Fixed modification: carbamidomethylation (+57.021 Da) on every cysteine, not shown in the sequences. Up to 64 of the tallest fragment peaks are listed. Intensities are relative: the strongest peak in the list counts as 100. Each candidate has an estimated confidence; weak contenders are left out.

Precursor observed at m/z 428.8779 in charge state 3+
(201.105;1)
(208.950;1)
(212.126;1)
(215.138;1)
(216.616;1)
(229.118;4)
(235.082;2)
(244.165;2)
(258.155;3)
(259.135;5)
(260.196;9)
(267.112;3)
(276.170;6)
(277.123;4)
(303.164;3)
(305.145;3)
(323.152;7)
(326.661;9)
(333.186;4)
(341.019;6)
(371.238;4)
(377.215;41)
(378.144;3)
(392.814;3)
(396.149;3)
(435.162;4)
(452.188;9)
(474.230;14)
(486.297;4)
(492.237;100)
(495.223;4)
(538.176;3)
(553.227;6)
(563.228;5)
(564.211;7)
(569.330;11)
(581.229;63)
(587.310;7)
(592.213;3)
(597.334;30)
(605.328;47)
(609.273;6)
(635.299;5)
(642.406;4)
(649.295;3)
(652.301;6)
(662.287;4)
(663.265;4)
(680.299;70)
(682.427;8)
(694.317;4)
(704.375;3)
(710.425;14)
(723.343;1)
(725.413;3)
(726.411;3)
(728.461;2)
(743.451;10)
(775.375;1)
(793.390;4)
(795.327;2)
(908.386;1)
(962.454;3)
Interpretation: ANHEEVLDTTR - firm
Mods: none | Elemental formula: C52H85N17O21 | Monoisotopic mass: 1283.6106 Da | Precursor error: +1.0 ppm | Source protein: Purine nucleoside phosphorylase (pnp6, A0A8K9UQY5) | Position in protein: 267-277 | Precursor neutral mass: 1283.612 Da | Order not shown by the fragments: A1-H3, T10-R11
What each peak is: 229.118 EV internal, 258.155 y2-H2O, 276.170 y2, 303.164 y5 2+, 323.152 b3, 377.215 y3, 396.149 HEE internal, 435.162 b4-NH3, 452.188 b4, 474.230 y4-H2O, 492.237 y4, 495.223 HEEV internal, 563.228 b5-H2O, 564.211 b5-NH3, 581.229 b5, 587.310 y5-H2O, 605.328 y5, 652.301 a6, 662.287 b6-H2O, 663.265 b6-NH3, 680.299 b6, 775.375 b7-H2O, 793.390 b7

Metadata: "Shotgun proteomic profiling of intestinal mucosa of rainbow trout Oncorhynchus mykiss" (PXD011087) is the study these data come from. Organism(s): Oncorhynchus mykiss. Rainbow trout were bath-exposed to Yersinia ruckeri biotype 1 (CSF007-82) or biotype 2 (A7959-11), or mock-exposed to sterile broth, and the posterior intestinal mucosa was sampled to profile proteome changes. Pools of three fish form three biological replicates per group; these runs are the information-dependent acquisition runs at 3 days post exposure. Cleaved with trypsin. Instrument = TripleTOF 5600.